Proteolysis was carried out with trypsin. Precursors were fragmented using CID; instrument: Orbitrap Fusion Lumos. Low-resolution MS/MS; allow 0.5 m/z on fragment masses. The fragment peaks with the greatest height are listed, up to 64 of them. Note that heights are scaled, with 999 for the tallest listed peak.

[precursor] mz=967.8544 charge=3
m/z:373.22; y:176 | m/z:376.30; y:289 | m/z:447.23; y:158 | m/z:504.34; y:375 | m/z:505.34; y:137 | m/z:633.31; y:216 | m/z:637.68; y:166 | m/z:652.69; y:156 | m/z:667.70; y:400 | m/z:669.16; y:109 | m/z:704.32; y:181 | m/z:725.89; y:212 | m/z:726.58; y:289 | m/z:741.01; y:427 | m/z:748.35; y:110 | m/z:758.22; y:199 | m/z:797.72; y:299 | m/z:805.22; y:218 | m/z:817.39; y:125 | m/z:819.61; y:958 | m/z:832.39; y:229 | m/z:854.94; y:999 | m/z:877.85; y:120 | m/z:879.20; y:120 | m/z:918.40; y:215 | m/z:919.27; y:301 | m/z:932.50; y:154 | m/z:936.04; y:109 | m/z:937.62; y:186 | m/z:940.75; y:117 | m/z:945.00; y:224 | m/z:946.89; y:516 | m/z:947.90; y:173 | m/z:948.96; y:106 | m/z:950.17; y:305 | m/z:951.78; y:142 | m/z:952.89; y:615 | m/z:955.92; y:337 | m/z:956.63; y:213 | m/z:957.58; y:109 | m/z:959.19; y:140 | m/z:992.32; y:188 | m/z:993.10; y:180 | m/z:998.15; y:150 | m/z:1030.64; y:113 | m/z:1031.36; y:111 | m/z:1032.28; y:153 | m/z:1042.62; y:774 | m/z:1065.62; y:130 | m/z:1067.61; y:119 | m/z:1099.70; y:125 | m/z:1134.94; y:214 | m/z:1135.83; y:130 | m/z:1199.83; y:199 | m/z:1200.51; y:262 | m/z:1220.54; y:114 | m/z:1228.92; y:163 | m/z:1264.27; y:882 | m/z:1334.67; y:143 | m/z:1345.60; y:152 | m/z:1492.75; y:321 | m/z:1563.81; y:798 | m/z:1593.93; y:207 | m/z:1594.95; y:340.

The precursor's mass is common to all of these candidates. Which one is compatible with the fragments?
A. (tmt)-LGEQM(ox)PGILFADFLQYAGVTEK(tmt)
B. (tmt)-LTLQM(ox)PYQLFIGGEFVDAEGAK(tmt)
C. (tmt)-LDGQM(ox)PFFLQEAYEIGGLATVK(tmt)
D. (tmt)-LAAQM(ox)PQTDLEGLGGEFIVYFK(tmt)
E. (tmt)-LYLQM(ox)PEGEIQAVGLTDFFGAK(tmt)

The answer is B. Counting the matched b and y ions gives 2 for A, 11 for B, 2 for C, 2 for D and 4 for E.

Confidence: very strong, 99%
Marked peaks: 376.30 y1; 447.23 y2; 504.34 y3; 633.31 y4; 704.32 y5; 819.61 y6; 918.40 y7; 1065.62 y8; 832.39 b5; 1220.54 b8; 741.01 b10^2; 1593.93 b11; 797.72 b11^2; 854.94 b13^2; 919.27 b14^2; 1099.70 b17^2; 1134.94 b18^2; 1199.83 b19^2; 505.34 y3+i